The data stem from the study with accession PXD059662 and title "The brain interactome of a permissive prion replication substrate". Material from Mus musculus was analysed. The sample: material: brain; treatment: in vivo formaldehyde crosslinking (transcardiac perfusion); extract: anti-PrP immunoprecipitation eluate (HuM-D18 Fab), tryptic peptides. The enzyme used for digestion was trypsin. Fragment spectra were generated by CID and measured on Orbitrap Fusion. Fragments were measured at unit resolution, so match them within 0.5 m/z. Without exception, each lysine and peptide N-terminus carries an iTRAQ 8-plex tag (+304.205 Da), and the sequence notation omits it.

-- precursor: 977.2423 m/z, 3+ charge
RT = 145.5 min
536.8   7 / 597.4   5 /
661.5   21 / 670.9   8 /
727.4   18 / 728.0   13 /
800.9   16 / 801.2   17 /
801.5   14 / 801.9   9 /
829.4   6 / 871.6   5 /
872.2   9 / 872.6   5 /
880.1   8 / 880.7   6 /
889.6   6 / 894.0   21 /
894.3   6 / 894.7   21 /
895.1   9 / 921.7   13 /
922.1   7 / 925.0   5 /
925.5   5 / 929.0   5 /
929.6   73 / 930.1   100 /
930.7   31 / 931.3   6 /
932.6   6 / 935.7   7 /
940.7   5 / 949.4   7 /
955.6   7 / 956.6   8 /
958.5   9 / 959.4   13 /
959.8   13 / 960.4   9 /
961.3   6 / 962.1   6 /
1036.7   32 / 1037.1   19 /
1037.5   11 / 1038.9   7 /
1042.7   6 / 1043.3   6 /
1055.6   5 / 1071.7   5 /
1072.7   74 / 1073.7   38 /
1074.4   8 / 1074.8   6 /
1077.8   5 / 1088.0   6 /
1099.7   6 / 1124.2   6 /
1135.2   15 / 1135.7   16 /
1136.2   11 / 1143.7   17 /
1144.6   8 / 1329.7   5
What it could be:
1) KEDLVFIFWAPENAPLK | 0.99
PTMs: only the fixed ones; Chemical formula: C119[13C]21H217N30[15N]3O34; Error: +5.8 ppm; Intensity explained: 38%; Bond coverage: 9 of 16; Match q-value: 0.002; From protein: Cofilin-1 (Cfl1, P18760); Residues: 96-112; Taxon: Mus musculus; Neutral mass: 2928.705 Da
Ion assignments: b5++ (597.4), y3 (661.5), b6++ (670.9), b7++ (727.4), b8++ (801.2), b9++ (894.0), b10++ (929.6), b12++ (1042.7), y7-NH3 (1055.6), y7 (1072.7), y7 isotope (1073.7), b13++ (1099.7), b14++ (1135.2), y8 (1143.7), y8 isotope (1144.6), y9 (1329.7)